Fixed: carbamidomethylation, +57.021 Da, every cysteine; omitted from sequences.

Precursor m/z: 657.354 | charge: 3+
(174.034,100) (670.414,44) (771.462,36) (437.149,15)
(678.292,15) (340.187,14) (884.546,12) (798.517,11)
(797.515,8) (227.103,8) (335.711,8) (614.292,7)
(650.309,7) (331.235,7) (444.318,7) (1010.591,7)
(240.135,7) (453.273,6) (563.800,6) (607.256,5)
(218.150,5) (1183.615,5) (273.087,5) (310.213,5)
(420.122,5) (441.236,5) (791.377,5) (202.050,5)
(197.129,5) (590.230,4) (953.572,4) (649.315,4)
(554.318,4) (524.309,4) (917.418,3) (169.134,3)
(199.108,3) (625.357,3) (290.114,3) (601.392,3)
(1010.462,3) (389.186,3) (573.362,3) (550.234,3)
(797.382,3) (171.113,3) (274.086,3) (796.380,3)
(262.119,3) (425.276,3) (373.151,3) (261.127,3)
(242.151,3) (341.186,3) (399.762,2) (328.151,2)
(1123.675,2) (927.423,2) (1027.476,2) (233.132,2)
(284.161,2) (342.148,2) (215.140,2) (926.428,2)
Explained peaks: 601.392 (y5), 649.315 (b5), 796.380 (b6), 797.515 (y7)
Assignment: RM(+15.99)PTFFETFPVLLLDK, 0.25; alternatively none of these, 0.75
Neutral mass: 1969.040 Da

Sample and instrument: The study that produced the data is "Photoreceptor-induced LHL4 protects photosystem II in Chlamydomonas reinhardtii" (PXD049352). The sample comes from Chlamydomonas reinhardtii. enzyme=trypsin. The peptides were measured on Orbitrap Exploris 480.